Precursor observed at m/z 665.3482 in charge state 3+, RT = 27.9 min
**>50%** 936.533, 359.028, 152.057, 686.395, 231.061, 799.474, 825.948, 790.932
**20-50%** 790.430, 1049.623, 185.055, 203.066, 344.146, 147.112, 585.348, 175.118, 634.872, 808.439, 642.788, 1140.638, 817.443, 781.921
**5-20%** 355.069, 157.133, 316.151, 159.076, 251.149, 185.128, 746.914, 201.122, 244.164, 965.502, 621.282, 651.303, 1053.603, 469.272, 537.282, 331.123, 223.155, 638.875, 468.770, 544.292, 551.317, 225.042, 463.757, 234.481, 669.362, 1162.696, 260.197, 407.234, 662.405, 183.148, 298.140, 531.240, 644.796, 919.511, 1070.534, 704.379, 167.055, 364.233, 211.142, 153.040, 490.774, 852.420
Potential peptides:
1) DDIASSENLLHLTANRPK: secure
Calculated monoisotopic mass: 1993.0229 Da | Mass error: -0.0 ppm | Intensity explained: 59% | Backbone bonds with an ion: 13 of 17 | Protein: CD2-associated protein (CD2AP, Q9Y5K6) | Observed mass: 1993.023 Da | Residues the ladder does not order: S6-E7, A14-R16
Fragment matches:
* 147.112 = y1
* 244.164 = y2
* 585.348 = y5
* 686.395 = y6
* 799.474 = y7
* 936.533 = y8
* 468.770 = y8++
* 1049.623 = y9
* 1162.696 = y10
* 638.875 = y11++
* 746.914 = y13++
* 790.430 = y14++
* 825.948 = y15++
* 231.061 = b2
* 344.146 = b3
* 669.362 = y6-NH3
* 919.511 = y8-NH3
* 781.921 = y14-NH3++
* 817.443 = y15-NH3++
* 203.066 = a2
* 316.151 = a3
* 157.133 = int. IA-CO
* 159.076 = int. AS
* 185.128 = int. IA
* 223.155 = int. LH-CO
* 251.149 = int. LH
* 331.123 = int. SEN
* 364.233 = int. LLH
* 790.932 = y14++ M+1

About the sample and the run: Origin (species): Homo sapiens. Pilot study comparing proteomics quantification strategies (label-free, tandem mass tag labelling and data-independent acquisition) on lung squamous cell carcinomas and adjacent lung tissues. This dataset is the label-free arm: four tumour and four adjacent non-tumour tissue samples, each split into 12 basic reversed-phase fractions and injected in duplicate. Conditions of this sample: material: lung tissue; clinical group: adjacent non-tumor lung; method: label-free LC-MS/MS, Q Exactive, basic reversed-phase fractionation; fraction: bRPLC fraction 05. Peptides were fragmented with HCD.